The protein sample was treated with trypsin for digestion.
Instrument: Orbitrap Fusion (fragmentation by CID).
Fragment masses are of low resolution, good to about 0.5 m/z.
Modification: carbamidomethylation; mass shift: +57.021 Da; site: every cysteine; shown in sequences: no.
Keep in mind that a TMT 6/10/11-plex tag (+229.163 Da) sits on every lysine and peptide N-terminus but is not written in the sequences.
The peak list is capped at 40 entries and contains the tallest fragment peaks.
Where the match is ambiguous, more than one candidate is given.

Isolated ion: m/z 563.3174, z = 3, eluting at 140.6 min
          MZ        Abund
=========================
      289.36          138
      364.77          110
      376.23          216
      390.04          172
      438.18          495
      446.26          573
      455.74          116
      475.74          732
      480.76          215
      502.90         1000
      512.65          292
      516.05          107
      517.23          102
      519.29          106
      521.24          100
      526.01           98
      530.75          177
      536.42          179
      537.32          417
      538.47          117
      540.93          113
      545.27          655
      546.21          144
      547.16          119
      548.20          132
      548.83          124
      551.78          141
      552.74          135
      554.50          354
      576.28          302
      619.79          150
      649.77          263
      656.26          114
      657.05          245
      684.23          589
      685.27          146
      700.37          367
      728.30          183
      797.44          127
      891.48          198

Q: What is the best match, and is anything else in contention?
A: AVGSIAYLFFTNR
Certainty: 99%

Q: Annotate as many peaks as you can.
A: 390.04 (y3) | 537.32 (y4) | 684.23 (y5) | 797.44 (y6) | 480.76 (y7(2+)) | 728.30 (b6) | 364.77 (b6(2+)) | 891.48 (b7) | 446.26 (b7(2+)) | 502.90 (b8(2+)) | 576.28 (b9(2+)) | 649.77 (b10(2+)) | 700.37 (b11(2+)) | 538.47 (y4 13C) | 685.27 (y5 13C)